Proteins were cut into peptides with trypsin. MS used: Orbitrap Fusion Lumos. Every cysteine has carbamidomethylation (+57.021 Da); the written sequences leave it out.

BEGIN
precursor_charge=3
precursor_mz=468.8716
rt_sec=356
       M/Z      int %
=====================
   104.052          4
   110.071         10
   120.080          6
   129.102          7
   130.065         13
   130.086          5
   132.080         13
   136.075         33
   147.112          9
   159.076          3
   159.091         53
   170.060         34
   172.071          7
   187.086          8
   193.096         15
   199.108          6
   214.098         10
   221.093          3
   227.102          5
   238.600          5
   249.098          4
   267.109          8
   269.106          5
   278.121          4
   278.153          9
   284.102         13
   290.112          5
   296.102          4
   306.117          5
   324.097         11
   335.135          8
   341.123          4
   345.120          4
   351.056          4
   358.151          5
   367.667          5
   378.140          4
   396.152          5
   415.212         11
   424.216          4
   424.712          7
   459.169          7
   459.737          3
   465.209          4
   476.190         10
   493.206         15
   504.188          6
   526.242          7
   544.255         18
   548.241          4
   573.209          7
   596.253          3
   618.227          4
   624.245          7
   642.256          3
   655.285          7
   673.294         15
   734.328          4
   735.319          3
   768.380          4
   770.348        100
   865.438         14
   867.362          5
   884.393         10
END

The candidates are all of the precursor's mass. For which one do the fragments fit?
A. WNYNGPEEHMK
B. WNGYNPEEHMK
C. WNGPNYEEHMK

B, sequence WNGYNPEEHMK. Count of matched b and y ions: 6 for A, 8 for B and 6 for C.

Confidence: secure
Fragment matches: y1 (147.112), y2 (278.153), y3 (415.212), y4 (544.255), y5 (673.294), y6 (770.348), y7 (884.393), b3 (358.151), y1-H2O (129.102), y1-NH3 (130.086), y4-H2O (526.242), y5-H2O (655.285), y7-NH3 (867.362), b2-NH3 (284.102), b3-NH3 (341.123), b4-NH3 (504.188), b5-NH3 (618.227), internal NG (172.071), internal GY-CO (193.096), internal PE-CO (199.108), internal GY (221.093), internal PE (227.102), internal EH-H2O (249.098), internal EH (267.109), internal HM (269.106), internal NGY (335.135), internal EEH-H2O (378.140), internal EEH (396.152), internal PEEH (493.206), internal PEEHM (624.245), imm. M (104.052), imm. H (110.071), imm. Y (136.075), imm. W (159.091)